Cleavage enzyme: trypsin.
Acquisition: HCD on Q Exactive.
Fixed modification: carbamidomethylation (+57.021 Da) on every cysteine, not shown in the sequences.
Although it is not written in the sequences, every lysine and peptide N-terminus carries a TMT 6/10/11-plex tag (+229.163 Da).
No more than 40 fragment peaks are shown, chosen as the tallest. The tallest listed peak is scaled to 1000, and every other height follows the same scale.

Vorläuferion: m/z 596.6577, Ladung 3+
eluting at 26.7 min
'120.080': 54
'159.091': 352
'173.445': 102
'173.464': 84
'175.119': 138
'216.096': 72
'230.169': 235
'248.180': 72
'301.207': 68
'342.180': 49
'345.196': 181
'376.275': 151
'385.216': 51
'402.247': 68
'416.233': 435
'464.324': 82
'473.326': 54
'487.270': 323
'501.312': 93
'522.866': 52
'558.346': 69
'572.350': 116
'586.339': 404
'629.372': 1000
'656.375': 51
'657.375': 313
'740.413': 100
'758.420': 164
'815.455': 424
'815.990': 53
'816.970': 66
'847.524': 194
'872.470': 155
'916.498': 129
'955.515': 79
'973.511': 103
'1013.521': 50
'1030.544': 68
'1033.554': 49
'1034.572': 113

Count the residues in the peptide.
Number of residues: 15.

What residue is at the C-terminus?
It is arginine (R).

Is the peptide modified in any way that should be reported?
The answer is yes: deamidation on N2.

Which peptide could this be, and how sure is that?
1. AN(+0.98)AVATNTWGAVNLR - 99%

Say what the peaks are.
175.119 -> y1, 402.247 -> y3, 501.312 -> y4, 572.350 -> y5, 629.372 -> y6, 815.455 -> y7, 916.498 -> y8, 1030.544 -> y9, 301.207 -> b1, 416.233 -> b2, 487.270 -> b3, 586.339 -> b4, 657.375 -> b5, 758.420 -> b6, 872.470 -> b7, 973.511 -> b8, 385.216 -> y3-17, 1013.521 -> y9-17, 740.413 -> b6-18, 558.346 -> a4, 216.096 -> int TN, 159.091 -> Imm-W, 230.169 -> intact tag

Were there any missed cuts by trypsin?
No missed sites.

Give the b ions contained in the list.
b1, b2, b3, b4, b5, b6, b7 and b8.

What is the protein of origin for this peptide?
TRAF-like family protein (At5g26280, A0A1P8BA53), residues 288 to 302; it is shared, with other genes numbering 2.